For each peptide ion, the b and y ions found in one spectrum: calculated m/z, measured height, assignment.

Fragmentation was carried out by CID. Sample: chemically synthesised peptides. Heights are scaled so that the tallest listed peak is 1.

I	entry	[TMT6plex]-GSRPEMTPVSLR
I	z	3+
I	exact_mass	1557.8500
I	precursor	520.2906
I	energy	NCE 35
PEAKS
175.119 <0.14> = y1
237.655 <0.11> = y4 2+
265.666 <0.11> = b3 2+
286.182 <0.19> = y5 2+
287.192 <0.08> = b1
288.203 <0.06> = y2
314.192 <0.04> = b4 2+
336.706 <0.08> = y6 2+
374.224 <0.04> = b2
375.235 <0.18> = y3
378.714 <0.56> = b5 2+
402.226 <0.08> = y7 2+
444.234 <0.22> = b6 2+
474.303 <0.26> = y4
494.758 <0.86> = b7 2+
515.273 <0.68> = y9 2+
530.325 <0.09> = b3
543.284 <0.10> = b8 2+
571.356 <1.00> = y5
592.818 <0.34> = b9 2+
627.378 <0.33> = b4
636.334 <0.51> = b10 2+
672.404 <0.26> = y6
692.876 <0.29> = b11 2+
756.420 <0.08> = b5
803.444 <0.14> = y7
887.461 <0.09> = b6
932.487 <0.02> = y8
988.508 <0.04> = b7
1029.540 <0.03> = y9

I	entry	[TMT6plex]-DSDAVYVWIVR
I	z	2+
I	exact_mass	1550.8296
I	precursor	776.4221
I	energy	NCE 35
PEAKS
274.187 <0.02> = y2
345.197 <0.14> = b1
387.271 <0.02> = y3
418.245 <0.02> = y6 2+
432.229 <0.06> = b2
547.256 <0.87> = b3
560.811 <0.02> = y9 2+
573.351 <0.11> = y4
618.293 <0.17> = b4
672.419 <0.08> = y5
717.362 <0.38> = b5
835.482 <0.22> = y6
880.425 <0.43> = b6
934.551 <0.12> = y7
979.493 <0.56> = b7
1005.588 <1.00> = y8
1120.615 <0.08> = y9
1165.573 <0.17> = b8
1207.647 <0.25> = y10
1278.657 <0.09> = b9
1377.725 <0.09> = b10

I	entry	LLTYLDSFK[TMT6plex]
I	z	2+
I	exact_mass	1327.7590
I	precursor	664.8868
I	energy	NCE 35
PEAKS
227.175 <0.04> = b2
328.223 <0.07> = b3
376.276 <1.00> = y1
419.747 <0.03> = y5 2+
491.286 <0.22> = b4
501.279 <0.06> = y6 2+
523.344 <0.41> = y2
551.803 <0.38> = y7 2+
604.370 <0.22> = b5
608.345 <0.11> = y8 2+
610.376 <0.43> = y3
719.397 <0.19> = b6
725.403 <0.85> = y4
806.429 <0.13> = b7
838.487 <0.39> = y5
953.498 <0.26> = b8
1001.551 <0.14> = y6
1102.598 <0.11> = y7

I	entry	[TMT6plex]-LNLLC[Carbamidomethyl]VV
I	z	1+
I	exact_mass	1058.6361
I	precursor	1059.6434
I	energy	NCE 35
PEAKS
343.254 <0.05> = b1
457.297 <0.24> = b2
570.381 <0.41> = b3
683.465 <0.67> = b4
843.496 <0.98> = b5
942.564 <1.00> = b6

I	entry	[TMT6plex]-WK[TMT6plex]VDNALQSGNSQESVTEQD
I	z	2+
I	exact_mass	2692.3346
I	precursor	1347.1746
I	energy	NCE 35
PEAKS
416.250 <0.01> = b1
492.194 <0.01> = y4
678.294 <0.02> = y6
773.507 <0.18> = b2
807.337 <0.02> = y7
836.465 <0.10> = b11 2+
872.576 <0.17> = b3
879.981 <0.03> = b12 2+
935.395 <0.11> = y8
944.010 <0.07> = b13 2+
987.603 <1.00> = b4
1008.531 <0.53> = b14 2+
1022.427 <0.03> = y9
1052.047 <0.41> = b15 2+
1101.646 <0.57> = b5
1136.470 <0.02> = y10
1139.553 <0.03> = y19 2+
1152.105 <0.29> = b17 2+
1172.683 <0.21> = b6
1193.492 <0.05> = y11
1216.627 <0.51> = b18 2+
1280.524 <0.62> = y12
1285.767 <0.36> = b7
1408.582 <0.03> = y13
1413.825 <0.41> = b8
1500.858 <0.13> = b9
1521.666 <0.02> = y14
1557.879 <0.06> = b10
1592.703 <0.02> = y15
1671.922 <0.13> = b11
1706.746 <0.07> = y16
1758.954 <0.04> = b12
1887.012 <0.05> = b13

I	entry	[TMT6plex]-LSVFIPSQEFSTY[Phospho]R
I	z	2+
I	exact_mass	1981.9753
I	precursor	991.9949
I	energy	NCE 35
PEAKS
343.254 <0.09> = b1
418.149 <0.01> = y2
430.286 <0.16> = b2
505.703 <0.02> = y7 2+
519.196 <0.06> = y3
529.355 <0.23> = b3
549.219 <0.02> = y8 2+
597.745 <0.02> = y9 2+
606.228 <0.06> = y4
676.423 <0.71> = b4
727.821 <0.01> = y11 2+
753.297 <0.15> = y5
777.355 <0.03> = y12 2+
789.507 <0.88> = b5
882.339 <0.05> = y6
886.560 <0.07> = b6
973.592 <0.58> = b7
1010.398 <0.02> = y7
1097.430 <0.15> = y8
1101.651 <0.05> = b8
1194.483 <1.00> = y9
1230.693 <0.11> = b9
1307.567 <0.17> = y10
1377.762 <0.07> = b10
1454.635 <0.19> = y11
1464.794 <0.02> = b11
1553.704 <0.05> = y12
1565.841 <0.01> = b12
1640.736 <0.14> = y13
1808.871 <0.02> = b13

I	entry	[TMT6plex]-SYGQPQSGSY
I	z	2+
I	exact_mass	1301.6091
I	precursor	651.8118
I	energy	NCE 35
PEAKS
269.113 <0.06> = y2
317.202 <0.02> = b1
326.135 <0.19> = y3
413.167 <0.09> = y4
480.266 <0.08> = b2
537.287 <0.06> = b3
541.225 <0.02> = y5
665.346 <1.00> = b4
762.398 <0.02> = b5
766.337 <0.02> = y7
823.358 <0.03> = y8
890.457 <0.31> = b6
977.489 <0.12> = b7
986.421 <0.02> = y9
1034.510 <0.10> = b8
1121.542 <0.04> = b9

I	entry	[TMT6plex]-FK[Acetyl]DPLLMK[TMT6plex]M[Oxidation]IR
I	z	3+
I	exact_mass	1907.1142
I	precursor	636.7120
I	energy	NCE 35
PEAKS
377.239 <0.02> = b1
380.216 <0.01> = b4 2+
518.814 <0.01> = y6 2+
547.344 <0.02> = b2
623.883 <1.00> = y8 2+
662.371 <0.92> = b3
737.449 <0.03> = b8 2+
759.424 <0.01> = b4
766.449 <0.02> = y10 2+
810.966 <0.03> = b9 2+
867.509 <0.04> = b10 2+
872.508 <0.02> = b5

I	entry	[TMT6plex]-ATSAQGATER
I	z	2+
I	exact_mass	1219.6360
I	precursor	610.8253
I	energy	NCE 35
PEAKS
175.119 <0.19> = y1
267.138 <0.03> = y5 2+
301.207 <0.40> = b1
304.162 <0.09> = y2
402.255 <0.29> = b2
405.209 <0.04> = y3
410.201 <0.01> = y8 2+
460.725 <0.04> = y9 2+
476.246 <0.07> = y4
489.287 <0.22> = b3
533.268 <0.40> = y5
560.324 <0.76> = b4
661.326 <0.18> = y6
688.383 <0.68> = b5
732.363 <0.29> = y7
745.404 <0.36> = b6
816.441 <0.81> = b7
819.396 <0.48> = y8
917.489 <0.41> = b8
920.443 <0.97> = y9
1046.532 <1.00> = b9

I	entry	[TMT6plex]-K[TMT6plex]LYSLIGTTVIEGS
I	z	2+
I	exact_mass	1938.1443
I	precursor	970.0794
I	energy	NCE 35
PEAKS
405.198 <0.02> = y4
587.428 <0.04> = b1
605.314 <0.01> = y6
617.402 <0.07> = b7 2+
667.926 <0.14> = b8 2+
700.512 <0.08> = b2
718.450 <0.31> = b9 2+
763.383 <0.02> = y8
767.984 <0.50> = b10 2+
824.526 <0.78> = b11 2+
863.576 <0.04> = b3
876.467 <0.02> = y9
889.047 <1.00> = b12 2+
917.558 <0.31> = b13 2+
950.608 <0.03> = b4
1063.692 <0.10> = b5
1176.776 <0.21> = b6
1233.797 <0.04> = b7
1334.845 <0.07> = b8
1435.892 <0.03> = b9
1534.961 <0.05> = b10
1648.045 <0.02> = b11

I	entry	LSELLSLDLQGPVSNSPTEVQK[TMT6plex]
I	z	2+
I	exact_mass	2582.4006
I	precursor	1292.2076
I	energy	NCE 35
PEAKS
376.276 <0.05> = y1
443.250 <0.01> = b4
504.334 <0.08> = y2
556.334 <0.02> = b5
603.403 <0.09> = y3
643.366 <0.03> = b6
707.891 <0.01> = y11 2+
732.445 <0.05> = y4
736.401 <0.01> = y12 2+
756.450 <0.02> = b7
800.431 <0.02> = y13 2+
833.493 <0.02> = y5
856.973 <0.02> = y14 2+
871.477 <0.11> = b8
914.486 <0.02> = y15 2+
930.546 <0.32> = y6
971.028 <0.03> = y16 2+
984.561 <0.09> = b9
1014.544 <0.07> = y17 2+
1017.578 <0.32> = y7
1071.086 <0.03> = y18 2+
1112.620 <0.13> = b10
1127.628 <0.08> = y19 2+
1131.621 <0.20> = y8
1169.641 <0.10> = b11
1218.653 <0.53> = y9
1235.666 <0.02> = y21 2+
1266.694 <0.07> = b12
1317.721 <0.02> = y10
1365.762 <0.07> = b13
1414.774 <0.45> = y11
1452.794 <0.02> = b14
1471.795 <1.00> = y12
1566.837 <0.05> = b15
1599.854 <0.18> = y13
1653.869 <0.05> = b16
1712.938 <0.10> = y14
1827.965 <0.10> = y15
1941.049 <0.01> = y16

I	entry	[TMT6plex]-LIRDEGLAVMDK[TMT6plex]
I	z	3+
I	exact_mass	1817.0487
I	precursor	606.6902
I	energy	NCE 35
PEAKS
188.642 <0.01> = y1 2+
306.723 <0.06> = b3 2+
311.675 <0.03> = y3 2+
343.254 <0.10> = b1
361.209 <0.01> = y4 2+
364.237 <0.47> = b4 2+
376.276 <1.00> = y1
428.758 <0.35> = b5 2+
453.270 <0.04> = y6 2+
456.338 <0.11> = b2
457.269 <0.08> = b6 2+
481.781 <0.04> = y7 2+
491.303 <0.49> = y2
513.811 <0.34> = b7 2+
546.302 <0.09> = y8 2+
549.329 <0.89> = b8 2+
598.864 <0.59> = b9 2+
622.343 <0.56> = y3
664.384 <0.39> = b10 2+
681.866 <0.06> = y10 2+
721.412 <0.24> = y4
721.897 <0.94> = b11 2+
727.466 <0.06> = b4
738.408 <0.10> = y11 2+
792.449 <0.19> = y5
856.509 <0.03> = b5
905.533 <0.02> = y6
913.530 <0.02> = b6
962.554 <0.16> = y7
1026.615 <0.04> = b7
1091.597 <0.11> = y8
1097.652 <0.12> = b8
1196.720 <0.05> = b9
1206.624 <0.02> = y9
1327.760 <0.02> = b10
1442.787 <0.03> = b11